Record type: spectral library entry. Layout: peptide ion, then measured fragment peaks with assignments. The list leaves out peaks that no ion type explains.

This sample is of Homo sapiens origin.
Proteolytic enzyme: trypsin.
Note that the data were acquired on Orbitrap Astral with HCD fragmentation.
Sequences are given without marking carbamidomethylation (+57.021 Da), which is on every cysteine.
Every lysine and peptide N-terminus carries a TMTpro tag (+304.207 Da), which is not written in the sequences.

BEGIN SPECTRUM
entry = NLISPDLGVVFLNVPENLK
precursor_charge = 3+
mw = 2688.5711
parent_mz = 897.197
120.081 = 17.7 [immonium F]
213.086 = 12.4 [internal PD]
227.101 = 9.9 [internal PE]
228.134 = 14.7 [internal LN]
305.214 = 18.9 [intact tag]
326.169 = 15.8 [internal PDL]
341.145 = 14.1 [internal PEN]
383.191 = 15.1 [internal PDLG]
451.321 = 65.3 [y1]
532.342 = 14.6 [b2]
564.406 = 13.9 [y2]
607.358 = 12.5 [y8-NH3 2+]
645.424 = 69.6 [b3]
678.443 = 37.6 [y3]
714.450 = 13.9 [b4-H2O]
732.452 = 68.9 [b4]
807.487 = 9.1 [y4]
904.540 = 100.0 [y5]
944.542 = 12.8 [b6]
945.539 = 13.9 [b6 isotope]
1003.613 = 14.3 [y6]
1114.642 = 56.9 [b8]
1213.711 = 29.5 [b9]
1312.776 = 12.5 [b10]
END SPECTRUM
Estimated confidence: secure, 99%